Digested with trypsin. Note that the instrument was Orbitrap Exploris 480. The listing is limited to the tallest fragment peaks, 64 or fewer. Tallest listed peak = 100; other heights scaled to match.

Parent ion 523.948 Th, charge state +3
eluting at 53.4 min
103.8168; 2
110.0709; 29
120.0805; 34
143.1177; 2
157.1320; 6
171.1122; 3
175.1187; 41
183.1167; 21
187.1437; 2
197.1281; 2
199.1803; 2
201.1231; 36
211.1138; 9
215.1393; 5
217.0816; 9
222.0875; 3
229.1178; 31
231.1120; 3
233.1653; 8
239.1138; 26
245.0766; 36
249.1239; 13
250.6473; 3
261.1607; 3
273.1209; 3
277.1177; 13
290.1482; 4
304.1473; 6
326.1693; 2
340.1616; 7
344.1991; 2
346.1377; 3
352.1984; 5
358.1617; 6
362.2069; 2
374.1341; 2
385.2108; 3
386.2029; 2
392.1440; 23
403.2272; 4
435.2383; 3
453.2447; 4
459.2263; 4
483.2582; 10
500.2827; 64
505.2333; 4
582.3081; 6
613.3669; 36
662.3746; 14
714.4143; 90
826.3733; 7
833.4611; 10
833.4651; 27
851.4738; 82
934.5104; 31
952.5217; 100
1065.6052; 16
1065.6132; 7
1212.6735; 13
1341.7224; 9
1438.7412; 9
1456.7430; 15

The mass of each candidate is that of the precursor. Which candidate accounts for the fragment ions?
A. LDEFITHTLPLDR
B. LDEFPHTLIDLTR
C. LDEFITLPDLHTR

A.

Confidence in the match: 0.99
Fragment matches: 952.52 (y8), 714.41 (y6), 851.47 (y7), 500.28 (y4), 175.12 (y1), 201.12 (a2), 613.37 (y5), 245.08 (DE internal), 120.08 (F immonium), 229.12 (b2), 934.51 (y8-H2O), 110.07 (H immonium), 239.11 (TH internal), 392.14 (DEF internal), 1065.61 (y9), 1456.74 (y12), 277.12 (EF internal), 249.12 (EF-CO internal), 1212.67 (y10), 483.26 (y4-NH3), 833.46 (y7-H2O), 217.08 (DE-CO internal), 1438.74 (y12-H2O), 1341.72 (y11), 233.17 (FI-CO internal), 340.16 (THT internal), 358.16 (b3), 215.14 (IT internal), 352.20 (ITH internal), 505.23 (b4), 403.23 (y3), 290.15 (y2), 453.24 (ITHT internal), 261.16 (FI internal), 273.12 (y2-NH3), 250.65 (y4++), 374.13 (DEF-H2O internal), 362.21 (FIT internal), 187.14 (IT-CO internal), 386.20 (y3-NH3), 197.13 (IT-H2O internal), 326.17 (PLD internal), 344.20 (FIT-H2O internal)